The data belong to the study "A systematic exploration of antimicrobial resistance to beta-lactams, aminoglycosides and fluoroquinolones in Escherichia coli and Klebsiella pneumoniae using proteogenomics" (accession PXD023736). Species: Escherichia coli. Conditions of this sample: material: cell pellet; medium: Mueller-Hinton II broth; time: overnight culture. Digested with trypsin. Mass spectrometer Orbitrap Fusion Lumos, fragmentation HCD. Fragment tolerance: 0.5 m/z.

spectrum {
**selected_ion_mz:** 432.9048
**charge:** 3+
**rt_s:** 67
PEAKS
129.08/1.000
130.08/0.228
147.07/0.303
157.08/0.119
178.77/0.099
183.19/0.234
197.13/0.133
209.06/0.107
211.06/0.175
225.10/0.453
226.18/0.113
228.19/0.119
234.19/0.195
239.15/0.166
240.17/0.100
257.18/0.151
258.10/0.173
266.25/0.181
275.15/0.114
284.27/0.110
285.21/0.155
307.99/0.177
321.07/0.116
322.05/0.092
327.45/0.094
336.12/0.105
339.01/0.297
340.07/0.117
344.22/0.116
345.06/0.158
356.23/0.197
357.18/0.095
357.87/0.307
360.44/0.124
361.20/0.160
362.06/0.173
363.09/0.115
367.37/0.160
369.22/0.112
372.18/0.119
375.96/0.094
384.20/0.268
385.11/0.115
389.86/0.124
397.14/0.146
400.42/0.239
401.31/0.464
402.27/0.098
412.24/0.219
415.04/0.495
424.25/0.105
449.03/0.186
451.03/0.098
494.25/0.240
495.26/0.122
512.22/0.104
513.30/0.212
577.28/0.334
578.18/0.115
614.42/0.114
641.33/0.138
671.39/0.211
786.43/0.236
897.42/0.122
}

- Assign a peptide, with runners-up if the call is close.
  KVGVQNGTTHQK (prob. 99%)

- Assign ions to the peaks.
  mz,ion
129.08,y1-H2O
147.07,y1
412.24,y3
513.30,y4
671.39,y6
356.23,a4
285.21,b3
228.19,b2
275.15,y2
614.42,y5